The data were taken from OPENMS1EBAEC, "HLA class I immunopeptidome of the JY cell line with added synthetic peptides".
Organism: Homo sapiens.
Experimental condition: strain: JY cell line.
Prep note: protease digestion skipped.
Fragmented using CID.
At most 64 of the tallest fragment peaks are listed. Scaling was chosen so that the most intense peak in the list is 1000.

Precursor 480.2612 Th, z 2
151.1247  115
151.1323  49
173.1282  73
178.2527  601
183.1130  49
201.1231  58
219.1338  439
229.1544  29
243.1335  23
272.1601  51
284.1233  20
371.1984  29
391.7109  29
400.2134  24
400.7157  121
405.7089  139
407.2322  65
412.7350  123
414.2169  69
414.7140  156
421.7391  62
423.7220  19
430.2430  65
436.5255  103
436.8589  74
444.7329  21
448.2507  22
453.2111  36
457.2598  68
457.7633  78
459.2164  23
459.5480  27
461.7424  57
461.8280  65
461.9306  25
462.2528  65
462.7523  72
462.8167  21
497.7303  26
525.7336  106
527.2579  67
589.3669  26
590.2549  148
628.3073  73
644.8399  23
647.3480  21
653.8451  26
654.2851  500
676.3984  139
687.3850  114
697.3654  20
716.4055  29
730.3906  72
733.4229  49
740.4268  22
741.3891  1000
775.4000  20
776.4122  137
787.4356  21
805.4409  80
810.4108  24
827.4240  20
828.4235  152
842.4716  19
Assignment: GPESRTISL [98%]
Source protein: Protein PRR14L (PRR14L, Q5THK1)
Protein positions: 351-359
Residues whose order the peaks leave open: G1-P2
Assignments:
ion	m/z
b7	741.39
y2	219.13
b8^2	414.71
b8	828.42
b8-H2O^2	405.71
y6	676.40
y7	805.44
b6	628.31
b5	527.26
y2-H2O	201.12
b7^2	371.20
y5	589.37
b8-H2O	810.41
y7-H2O	787.44
b3	284.12